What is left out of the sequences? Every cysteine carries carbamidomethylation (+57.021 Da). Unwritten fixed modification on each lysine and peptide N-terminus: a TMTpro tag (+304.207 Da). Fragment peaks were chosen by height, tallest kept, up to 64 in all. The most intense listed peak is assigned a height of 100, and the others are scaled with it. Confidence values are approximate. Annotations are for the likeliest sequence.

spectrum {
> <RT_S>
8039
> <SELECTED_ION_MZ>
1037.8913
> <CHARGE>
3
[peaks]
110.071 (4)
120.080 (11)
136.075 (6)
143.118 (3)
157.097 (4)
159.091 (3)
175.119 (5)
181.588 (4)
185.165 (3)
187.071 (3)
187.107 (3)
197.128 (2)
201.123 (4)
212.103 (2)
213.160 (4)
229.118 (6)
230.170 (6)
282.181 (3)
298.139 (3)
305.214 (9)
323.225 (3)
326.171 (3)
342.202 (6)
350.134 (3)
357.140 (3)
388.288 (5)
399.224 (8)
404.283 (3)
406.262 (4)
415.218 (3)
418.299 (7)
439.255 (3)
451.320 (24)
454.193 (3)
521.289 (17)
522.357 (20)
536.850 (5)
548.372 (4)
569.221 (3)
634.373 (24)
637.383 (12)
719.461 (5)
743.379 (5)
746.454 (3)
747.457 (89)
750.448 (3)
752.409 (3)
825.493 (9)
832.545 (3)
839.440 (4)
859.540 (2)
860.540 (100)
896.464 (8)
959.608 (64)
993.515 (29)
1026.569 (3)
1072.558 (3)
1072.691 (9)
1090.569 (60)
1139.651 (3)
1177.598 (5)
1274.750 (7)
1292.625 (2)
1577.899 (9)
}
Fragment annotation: imm F = 120.080, internal IV-CO = 185.165, internal EG = 187.071, internal LS = 201.123, internal IV = 213.160, internal DL = 229.118, intact tag = 305.214, internal DLL = 342.202, internal FDS = 350.134, internal PGSD = 357.140, internal VEGL = 399.224, b1 = 406.262, internal VLSD = 415.218, y1 = 451.320, internal PPGSD = 454.193, b2 = 521.289, y2 = 522.357, internal PPGSDD = 569.221, b3 = 634.373, y3 = 637.383, a4 = 719.461, b4 = 747.457, y4 = 752.409, a5 = 832.545, y5 = 839.440, b5 = 860.540, y6 = 896.464, b6 = 959.608, y7 = 993.515, y8-H2O = 1072.558, b7 = 1072.691, y8 = 1090.569, y9 = 1177.598, b9 = 1274.750, y10 = 1292.625
Best candidate: TDLLIVLSDVEGLFDSPPGSDDAK
Match confidence: very high, 99%
Modifications: only the fixed ones
Formula: C126[13C]14H225N27[15N]4O47
Precursor mass error: +0.0 ppm
Share of listed intensity explained: 83%
Bond coverage: 18 of 23
From protein: Delta-1-pyrroline-5-carboxylate synthase (Aldh18a1, Q9Z110)
Organism: Mus musculus
Order taken from the database: S8-D9, V10-F14

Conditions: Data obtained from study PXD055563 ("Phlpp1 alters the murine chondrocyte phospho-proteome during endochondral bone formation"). Organism of origin: Mus musculus. Experimental condition: material: chondrocytes; extract: total protein (unenriched); fraction: 06. The peptides result from digestion with trypsin. The spectra were recorded on Orbitrap Fusion Lumos.